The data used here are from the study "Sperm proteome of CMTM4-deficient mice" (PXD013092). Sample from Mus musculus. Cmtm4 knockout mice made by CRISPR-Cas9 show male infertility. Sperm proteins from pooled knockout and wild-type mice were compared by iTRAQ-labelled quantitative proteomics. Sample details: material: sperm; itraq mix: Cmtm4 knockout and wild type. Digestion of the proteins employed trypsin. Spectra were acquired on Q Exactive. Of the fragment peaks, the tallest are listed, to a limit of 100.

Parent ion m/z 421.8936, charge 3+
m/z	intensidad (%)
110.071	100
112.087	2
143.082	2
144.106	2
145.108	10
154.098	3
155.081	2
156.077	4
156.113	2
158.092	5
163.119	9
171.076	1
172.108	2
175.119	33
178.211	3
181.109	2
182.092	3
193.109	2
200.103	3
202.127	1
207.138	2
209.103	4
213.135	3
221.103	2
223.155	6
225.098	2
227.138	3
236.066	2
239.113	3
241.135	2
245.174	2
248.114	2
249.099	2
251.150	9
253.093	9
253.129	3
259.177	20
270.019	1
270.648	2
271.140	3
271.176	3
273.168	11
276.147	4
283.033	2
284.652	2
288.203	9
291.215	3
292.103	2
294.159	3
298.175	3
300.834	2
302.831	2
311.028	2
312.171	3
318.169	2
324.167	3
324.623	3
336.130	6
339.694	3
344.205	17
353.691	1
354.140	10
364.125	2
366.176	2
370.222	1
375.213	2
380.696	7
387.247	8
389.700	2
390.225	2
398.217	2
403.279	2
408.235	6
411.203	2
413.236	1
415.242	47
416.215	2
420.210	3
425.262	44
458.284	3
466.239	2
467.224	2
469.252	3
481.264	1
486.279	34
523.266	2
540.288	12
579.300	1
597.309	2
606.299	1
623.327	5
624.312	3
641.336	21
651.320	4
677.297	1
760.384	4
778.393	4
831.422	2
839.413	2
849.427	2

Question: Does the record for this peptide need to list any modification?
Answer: Yes: an iTRAQ 4-plex tag on the N-terminus.

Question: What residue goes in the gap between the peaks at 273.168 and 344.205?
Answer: Delta = 71.037; match: alanine (A) (residue mass 71.037).

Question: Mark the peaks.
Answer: [(175.119, "y_1"), (288.203, "y_2"), (425.262, "y_3"), (213.135, "y_3²⁺"), (540.288, "y_4"), (270.648, "y_4²⁺"), (641.336, "y_5"), (778.393, "y_6"), (389.700, "y_6²⁺"), (849.427, "y_7"), (273.168, "b_1"), (344.205, "b_2"), (415.242, "b_3"), (486.279, "b_4"), (312.171, "b_5²⁺"), (839.413, "b_7"), (420.210, "b_7²⁺"), (158.092, "y_1-NH3"), (271.176, "y_2-NH3"), (408.235, "y_3-NH3"), (523.266, "y_4-NH3"), (624.312, "y_5-NH3"), (760.384, "y_6-H2O"), (380.696, "y_6-H2O²⁺"), (831.422, "y_7-H2O"), (398.217, "b_3-NH3"), (469.252, "b_4-NH3"), (353.691, "b_6-H2O²⁺"), (411.203, "b_7-H2O²⁺"), (245.174, "a_1"), (387.247, "a_3"), (458.284, "a_4"), (416.215, "precursor-NH3³⁺"), (143.082, "int. AA"), (181.109, "int. AH-CO"), (209.103, "int. AH"), (221.103, "int. HT-H2O"), (223.155, "int. HL-CO"), (225.098, "int. DH-CO"), (239.113, "int. HT"), (251.150, "int. HL"), (253.093, "int. DH"), (336.130, "int. HTD-H2O"), (354.140, "int. HTD"), (366.176, "int. DHL"), (467.224, "int. TDHL"), (110.071, "H immonium"), (112.087, "R-NH3 immonium"), (145.108, "cleaved tag")]

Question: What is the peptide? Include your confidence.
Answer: [iTRAQ4plex]-QAAAHTDHLR
Estimated probability: 99%

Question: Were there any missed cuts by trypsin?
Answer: Missed sites: 0.